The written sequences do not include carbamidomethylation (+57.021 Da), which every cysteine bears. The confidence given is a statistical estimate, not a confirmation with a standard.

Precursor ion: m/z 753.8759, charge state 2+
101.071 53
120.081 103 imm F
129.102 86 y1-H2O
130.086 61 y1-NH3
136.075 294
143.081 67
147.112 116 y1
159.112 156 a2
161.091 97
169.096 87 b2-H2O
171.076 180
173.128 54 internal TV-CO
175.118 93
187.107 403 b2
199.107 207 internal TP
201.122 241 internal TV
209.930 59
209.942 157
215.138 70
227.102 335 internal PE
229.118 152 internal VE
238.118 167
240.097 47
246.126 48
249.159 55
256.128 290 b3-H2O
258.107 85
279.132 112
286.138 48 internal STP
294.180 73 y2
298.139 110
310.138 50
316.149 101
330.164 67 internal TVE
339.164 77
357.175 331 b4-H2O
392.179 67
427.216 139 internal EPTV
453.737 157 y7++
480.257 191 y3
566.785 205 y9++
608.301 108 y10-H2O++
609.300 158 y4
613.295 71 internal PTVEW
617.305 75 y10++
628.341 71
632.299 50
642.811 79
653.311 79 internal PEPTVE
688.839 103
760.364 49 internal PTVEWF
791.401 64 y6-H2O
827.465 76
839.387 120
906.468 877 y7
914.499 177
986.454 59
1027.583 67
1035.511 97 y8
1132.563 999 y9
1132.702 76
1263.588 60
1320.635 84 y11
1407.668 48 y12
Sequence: VSSTPEPTVEWFK
Confidence in the match: 0.99
Next best: none found
Error: -2.0 ppm
Share of listed intensity explained: 68%
Stretches of unproven order: P7-V9

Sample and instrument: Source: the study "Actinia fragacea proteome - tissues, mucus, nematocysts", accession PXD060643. Sample origin: Actinia fragacea. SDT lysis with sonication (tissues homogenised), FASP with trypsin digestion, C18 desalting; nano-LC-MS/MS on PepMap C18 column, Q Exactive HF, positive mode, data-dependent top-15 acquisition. Experimental condition: extract: SDT buffer protein extract, trypsin digest. Proteins were cut into peptides with trypsin. Which instrument and fragmentation? Q Exactive HF and HCD.